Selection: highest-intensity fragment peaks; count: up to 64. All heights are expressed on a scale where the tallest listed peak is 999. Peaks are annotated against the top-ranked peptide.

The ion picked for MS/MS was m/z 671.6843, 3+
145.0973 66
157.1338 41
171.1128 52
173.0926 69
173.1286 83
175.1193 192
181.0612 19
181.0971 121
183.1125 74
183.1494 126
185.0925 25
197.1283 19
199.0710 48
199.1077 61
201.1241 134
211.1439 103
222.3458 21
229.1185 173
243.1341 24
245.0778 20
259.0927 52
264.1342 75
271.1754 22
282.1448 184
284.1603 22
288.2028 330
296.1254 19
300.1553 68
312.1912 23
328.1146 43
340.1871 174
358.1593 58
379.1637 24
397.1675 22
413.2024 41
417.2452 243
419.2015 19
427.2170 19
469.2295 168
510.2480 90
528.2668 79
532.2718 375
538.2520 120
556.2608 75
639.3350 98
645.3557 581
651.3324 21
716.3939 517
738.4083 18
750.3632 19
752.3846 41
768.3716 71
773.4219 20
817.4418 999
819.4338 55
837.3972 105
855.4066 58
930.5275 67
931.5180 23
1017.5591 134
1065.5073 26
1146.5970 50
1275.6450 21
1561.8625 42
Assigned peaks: 145.10 internal TA-CO, 171.11 internal PT-CO, 173.09 internal TA, 175.12 y(1), 181.10 internal PT-H2O, 183.15 internal PL-CO, 199.11 internal PT, 201.12 a(2), 211.14 internal PL, 229.12 b(2), 243.13 internal LE, 245.08 internal DE, 259.09 internal EE, 271.18 y(2)-NH3, 282.14 internal PTT-H2O, 288.20 y(2), 300.16 internal PTT, 312.19 internal TPL, 340.19 internal PLE, 358.16 internal LDE, 417.25 y(3), 427.22 b(4), 469.23 internal PLEE, 528.27 b(5), 532.27 y(4), 556.26 internal PLEES, 639.34 internal PTTPLE, 645.36 y(5), 716.39 y(6), 738.41 b(7), 817.44 y(7), 930.53 y(8), 1017.56 y(9), 1065.51 b(10)-H2O, 1146.60 y(10), 1275.65 y(11)
Best candidate: IDPTTPLEESITALDEIR
Estimated probability: 99%
Alternative assignments: none in contention
Molecular formula: C87H145N21O33
Theoretical neutral mass: 2012.0314 Da
Mass error: -0.1 ppm
Bonds covered: 14 of 17
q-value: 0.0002
Measured neutral mass: 2012.031 Da
Residues whose order the peaks leave open: I1-D2, P3-T4, P6-L7

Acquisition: The analysed material came from Verticillium dahliae JR2. Experimental condition: strain: JR2; material: mycelium; medium: potato dextrose medium; time: 5 days growth; extract: GFP-Trap pull-down eluate. Protein cleavage by trypsin. These spectra were measured on Q Exactive HF. Processing: isotope clusters collapsed and converted to charge 1; other peaks left as measured.